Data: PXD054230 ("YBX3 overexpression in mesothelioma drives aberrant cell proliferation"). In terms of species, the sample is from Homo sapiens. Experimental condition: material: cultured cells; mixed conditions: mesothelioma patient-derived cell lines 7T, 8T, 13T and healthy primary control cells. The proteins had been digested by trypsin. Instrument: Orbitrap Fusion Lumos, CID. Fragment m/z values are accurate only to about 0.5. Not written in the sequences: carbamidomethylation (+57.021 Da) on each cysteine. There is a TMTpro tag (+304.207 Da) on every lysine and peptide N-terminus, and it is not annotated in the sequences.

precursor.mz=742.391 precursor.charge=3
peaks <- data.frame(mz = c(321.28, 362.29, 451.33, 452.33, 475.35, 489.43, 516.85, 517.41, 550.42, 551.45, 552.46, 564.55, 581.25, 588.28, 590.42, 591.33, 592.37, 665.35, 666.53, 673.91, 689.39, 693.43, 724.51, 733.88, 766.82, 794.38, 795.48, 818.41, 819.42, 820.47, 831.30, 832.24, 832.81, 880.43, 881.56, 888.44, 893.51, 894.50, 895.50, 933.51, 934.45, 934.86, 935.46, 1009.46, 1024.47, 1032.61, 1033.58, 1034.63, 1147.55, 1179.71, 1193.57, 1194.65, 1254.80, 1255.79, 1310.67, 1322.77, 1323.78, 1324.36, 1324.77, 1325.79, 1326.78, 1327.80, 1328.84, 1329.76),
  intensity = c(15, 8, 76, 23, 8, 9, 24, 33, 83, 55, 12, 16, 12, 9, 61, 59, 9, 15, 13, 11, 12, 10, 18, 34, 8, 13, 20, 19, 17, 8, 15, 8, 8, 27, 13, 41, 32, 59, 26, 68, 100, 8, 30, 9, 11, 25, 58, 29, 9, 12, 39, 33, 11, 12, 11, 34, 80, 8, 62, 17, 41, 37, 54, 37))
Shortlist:
1. SQACEPSEPEIEIK, 0.99
Modifications: only the fixed ones | Chemical formula: C83[13C]14H159N19[15N]4O33S | Backbone bonds with an ion: 8 of 13 | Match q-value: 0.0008 | Protein: DNA (cytosine-5)-methyltransferase 1 (DNMT1, P26358) | Protein's organism: Homo sapiens | Measured neutral mass: 2224.151 Da | Stretches of unproven order: S1-A3, C4-E5, P9-I11
Annotation:
- 451.33: y1
- 452.33: y1+i
- 489.43: b6²⁺
- 516.85: y6²⁺
- 564.55: y2
- 581.25: y7²⁺
- 588.28: b8-H2O²⁺
- 693.43: y3
- 766.82: b11²⁺
- 818.41: y11²⁺
- 831.30: b12²⁺
- 880.43: b5
- 881.56: b5+i
- 1032.61: y6
- 1193.57: b8
- 1194.65: b8+i